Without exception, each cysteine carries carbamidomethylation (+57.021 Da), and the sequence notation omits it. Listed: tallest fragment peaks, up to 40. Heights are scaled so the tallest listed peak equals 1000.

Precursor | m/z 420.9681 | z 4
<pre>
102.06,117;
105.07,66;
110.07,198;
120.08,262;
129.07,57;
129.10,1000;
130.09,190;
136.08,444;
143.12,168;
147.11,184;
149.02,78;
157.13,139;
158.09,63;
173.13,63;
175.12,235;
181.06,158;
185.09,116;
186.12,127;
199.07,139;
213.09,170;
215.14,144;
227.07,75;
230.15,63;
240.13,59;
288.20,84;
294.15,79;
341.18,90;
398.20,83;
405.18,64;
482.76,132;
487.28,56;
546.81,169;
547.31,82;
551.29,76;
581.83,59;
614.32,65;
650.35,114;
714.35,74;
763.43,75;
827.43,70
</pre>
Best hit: LEDPDGKVLYKEM(ox)K, 90%
Formula: C74H121N17O25S; Monoisotopic mass: 1679.8440 Da; Share of listed intensity explained: 50%; Bond coverage: 5 of 13; Protein: Transmembrane emp24 domain-containing protein 7 (TMED7, Q9Y3B3); Protein positions: 77-90; Species: Homo sapiens
Fragment ions:
  147.11 y1
  294.15 y2
  551.29 y4
  714.35 y5
  827.43 y6
  129.10 y1-H2O
  130.09 y1-NH3
  230.15 y2-CH4SO
  405.18 y3-H2O
  487.28 y4-CH4SO
  650.35 y5-CH4SO
  547.31 y9-H2O++
  215.14 a2
  398.20 internal PDGK
  102.06 imm. E
  136.08 imm. Y

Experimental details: The material is from Homo sapiens. Conditions of this sample: material: fibroblast cells; treatment: interleukin 1-beta; extract: nuclear protein fraction; method: data-dependent LC-MS/MS, Q Exactive, label-free. The proteins underwent trypsin digestion. Frag. method: HCD.